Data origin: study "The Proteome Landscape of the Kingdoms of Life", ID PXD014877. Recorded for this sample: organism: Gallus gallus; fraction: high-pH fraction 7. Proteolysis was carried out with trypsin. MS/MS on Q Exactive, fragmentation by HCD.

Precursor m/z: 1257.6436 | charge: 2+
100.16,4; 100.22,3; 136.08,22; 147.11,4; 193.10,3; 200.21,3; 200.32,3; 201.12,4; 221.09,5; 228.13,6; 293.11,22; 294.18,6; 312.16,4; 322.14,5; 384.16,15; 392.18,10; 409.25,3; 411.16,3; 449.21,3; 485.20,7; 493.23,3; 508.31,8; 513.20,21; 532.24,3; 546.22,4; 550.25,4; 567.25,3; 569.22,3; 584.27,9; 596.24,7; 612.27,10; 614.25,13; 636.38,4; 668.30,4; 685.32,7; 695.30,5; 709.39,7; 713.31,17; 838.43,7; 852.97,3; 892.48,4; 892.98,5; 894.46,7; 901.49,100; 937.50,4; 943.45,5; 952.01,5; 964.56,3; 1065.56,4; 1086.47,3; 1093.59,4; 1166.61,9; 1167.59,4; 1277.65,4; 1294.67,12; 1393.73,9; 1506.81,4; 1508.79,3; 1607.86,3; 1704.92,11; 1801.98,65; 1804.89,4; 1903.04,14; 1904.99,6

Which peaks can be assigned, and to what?
147.11 y1 +K | 294.18 y2 +F | 508.31 y4 +TL | 709.39 y7 +GGS | 838.43 y8 +E | 937.50 y9 +V | 1065.56 y10 +Q | 1166.61 y11 +T | 1294.67 y12 +Q | 1393.73 y13 +V | 1506.81 y14 +L | 1607.86 y15 +T | 1704.92 y16 +P | 852.97 y16++ | 1801.98 y17 +P | 901.49 y17++ | 1903.04 y18 +T | 952.01 y18++ | 221.09 b2 +GY | 384.16 b3 +Y | 513.20 b4 +E | 612.27 b5 +V | 713.31 b6 +T | 1277.65 y12-NH3 | 892.48 y17-H2O++ | 892.98 y17-NH3++ | 695.30 b6-H2O | 193.10 a2 | 485.20 a4 | 584.27 a5 | 685.32 a6 | 201.12 internal VT | 228.13 internal VQ | 293.11 internal YE | 392.18 internal YEV | 493.23 internal YEVT | 636.38 internal PPTLVQ | 136.08 imm. Y

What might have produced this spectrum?
* GYYEVTPPTLVQTQVEGGSTLFK [0.99]

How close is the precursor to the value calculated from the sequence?
The m/z should be 1257.6418 in theory, so the error is +1.5 ppm.

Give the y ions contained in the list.
y1, y2, y4, y7, y8, y9, y10, y11, y12, y13, y14, y15, y16, y17 and y18.

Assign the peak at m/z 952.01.
mz=952.01; ion=y18++; description=the last 18 residues (TPPTLVQTQVEGGSTLFK), charge 2+

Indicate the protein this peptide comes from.
Asparagine--tRNA ligase, cytoplasmic (NARS, A0A8V0Y952, Gallus gallus), residues 277 to 299 (not unique: other genes encoding it, 1).